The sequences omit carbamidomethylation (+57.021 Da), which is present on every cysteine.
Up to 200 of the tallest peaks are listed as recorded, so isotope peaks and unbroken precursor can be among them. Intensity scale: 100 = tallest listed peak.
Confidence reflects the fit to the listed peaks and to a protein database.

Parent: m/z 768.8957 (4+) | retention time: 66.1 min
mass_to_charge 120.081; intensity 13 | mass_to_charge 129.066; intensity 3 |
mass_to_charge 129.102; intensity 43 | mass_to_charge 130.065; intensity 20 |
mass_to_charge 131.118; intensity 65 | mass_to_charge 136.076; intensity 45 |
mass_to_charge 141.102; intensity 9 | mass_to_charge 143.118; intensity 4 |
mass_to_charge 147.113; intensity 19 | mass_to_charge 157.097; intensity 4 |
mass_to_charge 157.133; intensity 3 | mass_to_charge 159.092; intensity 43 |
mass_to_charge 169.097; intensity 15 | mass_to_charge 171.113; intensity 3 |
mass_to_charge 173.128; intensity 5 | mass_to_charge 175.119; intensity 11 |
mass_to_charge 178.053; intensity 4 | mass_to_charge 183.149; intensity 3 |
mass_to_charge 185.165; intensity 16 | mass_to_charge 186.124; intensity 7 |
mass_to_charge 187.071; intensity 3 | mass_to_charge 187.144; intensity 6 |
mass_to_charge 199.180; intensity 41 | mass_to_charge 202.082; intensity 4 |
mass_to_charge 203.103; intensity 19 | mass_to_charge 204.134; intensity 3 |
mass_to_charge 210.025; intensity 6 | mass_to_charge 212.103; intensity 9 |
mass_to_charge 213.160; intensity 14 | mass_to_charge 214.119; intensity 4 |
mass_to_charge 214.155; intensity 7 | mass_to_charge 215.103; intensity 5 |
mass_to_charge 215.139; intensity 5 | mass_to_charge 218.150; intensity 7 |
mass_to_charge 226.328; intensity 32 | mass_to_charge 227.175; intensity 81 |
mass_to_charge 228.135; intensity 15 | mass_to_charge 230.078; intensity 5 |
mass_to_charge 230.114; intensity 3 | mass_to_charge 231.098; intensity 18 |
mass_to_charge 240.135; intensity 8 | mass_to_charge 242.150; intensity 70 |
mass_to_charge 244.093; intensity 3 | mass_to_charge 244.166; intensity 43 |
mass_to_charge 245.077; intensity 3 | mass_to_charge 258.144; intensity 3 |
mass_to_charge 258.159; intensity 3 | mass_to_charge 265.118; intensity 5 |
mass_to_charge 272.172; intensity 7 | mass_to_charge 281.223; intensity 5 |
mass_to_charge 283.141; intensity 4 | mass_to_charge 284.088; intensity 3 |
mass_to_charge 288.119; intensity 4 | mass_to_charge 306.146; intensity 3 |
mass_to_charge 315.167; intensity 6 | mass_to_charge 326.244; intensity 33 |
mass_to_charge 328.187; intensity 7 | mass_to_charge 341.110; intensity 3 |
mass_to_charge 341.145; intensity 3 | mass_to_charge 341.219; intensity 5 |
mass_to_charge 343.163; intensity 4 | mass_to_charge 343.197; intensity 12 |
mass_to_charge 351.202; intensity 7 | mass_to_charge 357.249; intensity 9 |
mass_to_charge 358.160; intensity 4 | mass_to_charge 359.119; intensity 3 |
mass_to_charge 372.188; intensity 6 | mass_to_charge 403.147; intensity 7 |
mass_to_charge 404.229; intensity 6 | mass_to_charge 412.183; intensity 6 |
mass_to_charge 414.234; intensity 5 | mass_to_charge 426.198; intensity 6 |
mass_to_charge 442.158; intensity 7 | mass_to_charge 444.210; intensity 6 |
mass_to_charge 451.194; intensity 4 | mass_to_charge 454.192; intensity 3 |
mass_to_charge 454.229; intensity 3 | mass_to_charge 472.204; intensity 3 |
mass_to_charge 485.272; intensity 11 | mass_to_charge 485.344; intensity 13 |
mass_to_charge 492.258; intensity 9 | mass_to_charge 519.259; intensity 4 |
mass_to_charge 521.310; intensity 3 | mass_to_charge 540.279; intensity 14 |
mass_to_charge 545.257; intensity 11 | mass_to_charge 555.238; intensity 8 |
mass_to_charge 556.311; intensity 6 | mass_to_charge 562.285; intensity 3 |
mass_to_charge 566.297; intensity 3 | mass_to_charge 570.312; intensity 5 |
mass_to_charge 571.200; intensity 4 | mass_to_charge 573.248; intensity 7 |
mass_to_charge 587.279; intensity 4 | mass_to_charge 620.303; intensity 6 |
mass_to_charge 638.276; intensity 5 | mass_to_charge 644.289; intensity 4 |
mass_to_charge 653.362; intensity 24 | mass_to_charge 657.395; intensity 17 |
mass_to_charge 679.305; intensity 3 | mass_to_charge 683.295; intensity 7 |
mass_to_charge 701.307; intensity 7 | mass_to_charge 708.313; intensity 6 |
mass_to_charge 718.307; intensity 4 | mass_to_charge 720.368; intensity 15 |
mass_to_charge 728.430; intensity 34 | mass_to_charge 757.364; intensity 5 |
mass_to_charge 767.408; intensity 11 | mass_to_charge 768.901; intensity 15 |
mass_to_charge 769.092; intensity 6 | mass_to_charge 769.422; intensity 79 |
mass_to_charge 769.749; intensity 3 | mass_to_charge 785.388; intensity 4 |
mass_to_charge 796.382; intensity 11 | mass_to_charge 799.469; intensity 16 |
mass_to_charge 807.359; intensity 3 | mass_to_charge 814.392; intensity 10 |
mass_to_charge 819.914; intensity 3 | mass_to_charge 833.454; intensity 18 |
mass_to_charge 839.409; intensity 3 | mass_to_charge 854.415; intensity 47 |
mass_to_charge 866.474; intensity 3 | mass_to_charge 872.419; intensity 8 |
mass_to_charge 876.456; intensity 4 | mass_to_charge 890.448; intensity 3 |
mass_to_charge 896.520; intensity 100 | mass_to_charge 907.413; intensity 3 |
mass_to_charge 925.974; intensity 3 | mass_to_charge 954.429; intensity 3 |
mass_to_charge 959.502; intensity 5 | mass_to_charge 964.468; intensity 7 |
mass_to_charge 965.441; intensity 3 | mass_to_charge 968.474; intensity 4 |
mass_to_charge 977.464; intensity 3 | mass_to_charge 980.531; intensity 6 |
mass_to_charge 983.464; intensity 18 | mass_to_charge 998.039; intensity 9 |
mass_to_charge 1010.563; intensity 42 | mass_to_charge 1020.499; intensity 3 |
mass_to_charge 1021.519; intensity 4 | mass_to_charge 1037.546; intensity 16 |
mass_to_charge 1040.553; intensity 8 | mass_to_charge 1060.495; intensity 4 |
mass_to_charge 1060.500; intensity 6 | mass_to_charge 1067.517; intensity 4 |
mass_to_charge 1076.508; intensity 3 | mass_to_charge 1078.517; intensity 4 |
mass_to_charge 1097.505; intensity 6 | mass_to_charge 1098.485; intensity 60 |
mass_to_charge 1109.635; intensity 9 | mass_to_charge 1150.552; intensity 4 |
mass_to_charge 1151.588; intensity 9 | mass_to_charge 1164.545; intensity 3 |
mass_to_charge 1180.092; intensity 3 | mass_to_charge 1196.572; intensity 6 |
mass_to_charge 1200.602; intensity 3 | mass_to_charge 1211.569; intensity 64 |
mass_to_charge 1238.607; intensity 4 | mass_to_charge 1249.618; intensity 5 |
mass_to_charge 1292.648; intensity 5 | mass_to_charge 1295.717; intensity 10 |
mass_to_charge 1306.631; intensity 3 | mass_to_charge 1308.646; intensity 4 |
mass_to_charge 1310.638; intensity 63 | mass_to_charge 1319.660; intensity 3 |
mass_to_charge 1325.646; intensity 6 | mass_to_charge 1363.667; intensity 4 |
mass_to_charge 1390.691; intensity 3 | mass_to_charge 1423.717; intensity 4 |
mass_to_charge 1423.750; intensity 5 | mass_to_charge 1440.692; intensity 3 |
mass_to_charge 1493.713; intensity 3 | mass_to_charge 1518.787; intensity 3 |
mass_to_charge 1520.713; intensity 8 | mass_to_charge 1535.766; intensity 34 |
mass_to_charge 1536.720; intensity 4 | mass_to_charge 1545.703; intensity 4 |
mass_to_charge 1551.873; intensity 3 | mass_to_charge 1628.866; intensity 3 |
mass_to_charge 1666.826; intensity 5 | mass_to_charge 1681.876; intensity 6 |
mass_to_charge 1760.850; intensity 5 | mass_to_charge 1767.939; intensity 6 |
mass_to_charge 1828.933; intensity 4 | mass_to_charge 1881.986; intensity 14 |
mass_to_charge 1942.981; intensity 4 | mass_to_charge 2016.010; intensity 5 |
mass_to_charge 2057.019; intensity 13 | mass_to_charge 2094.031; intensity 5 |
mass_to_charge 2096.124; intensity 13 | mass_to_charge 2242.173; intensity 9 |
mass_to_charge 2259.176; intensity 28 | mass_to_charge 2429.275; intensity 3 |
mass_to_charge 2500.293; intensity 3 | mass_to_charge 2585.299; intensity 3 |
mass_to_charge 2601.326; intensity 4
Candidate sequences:
1. LQTEGDGIYTLNSEKQWVNPAAGDKLPK - 99%
Modified residues: none | Molecular formula: C136H214N36O45 | Monoisotopic mass: 3071.5564 Da | Mass error: -0.9 ppm | Intensity explained: 36% | Cleavages seen: 22 of 27 | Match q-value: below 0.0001 | Observed mass: 3071.554 Da
Matched peaks: 129.102 [y1-H2O]; 136.076 [imm Y]; 147.113 [y1]; 159.092 [imm W]; 214.155 [a2]; 230.078 [int. GDG]; 240.135 [int. PAA]; 242.150 [b2]; 244.093 [int. AGD]; 244.166 [y2]; 283.141 [int. NPA]; 288.119 [int. TEG]; 315.167 [int. LNS]; 343.197 [b3]; 357.249 [y3]; 359.119 [int. EGDG]; 372.188 [int. AGDK]; 403.147 [int. TEGD]; 412.183 [int. PAAGD]; 414.234 [int. GDKL]; 444.210 [int. LNSE]; 454.229 [b4-H2O]; 485.344 [y4]; 540.279 [int. PAAGDK]; 644.289 [b6]; 657.395 [y6]; 683.295 [b7-H2O]; 701.307 [b7]; 728.430 [y7]; 768.901 [p++++]; 796.382 [b8-H2O]; 799.469 [y8]; 814.392 [b8]; 896.520 [y9]; 977.464 [b9]; 998.039 [y18++]; 1010.563 [y10]; 1060.500 [b10-H2O]; 1078.517 [b10]; 1109.635 [y11]; 1292.648 [y24-NH3++]; 1295.717 [y12]; 1551.873 [y14]; 1760.850 [b16-NH3]; 1767.939 [y16]; 1881.986 [y17]; 2096.124 [y19]; 2242.173 [y20-NH3]; 2259.176 [y20]; 2429.275 [y22]; 2601.326 [y24]
Looks chimeric with: DLNQLFQQDSSSR (2+, m/z 769.37): 175.119 [y1]; 343.163 [b3]; 679.305 [y6]; 807.359 [y7]; 954.429 [y8]; 1067.517 [y9]

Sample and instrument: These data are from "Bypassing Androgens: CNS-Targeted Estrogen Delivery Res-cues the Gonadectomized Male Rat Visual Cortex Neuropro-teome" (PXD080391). The sample originates from Rattus norvegicus. The sample: strain: Brown Norway; material: visual cortex. For digestion, trypsin was used. Mass spectrometer used: Orbitrap Exploris 480.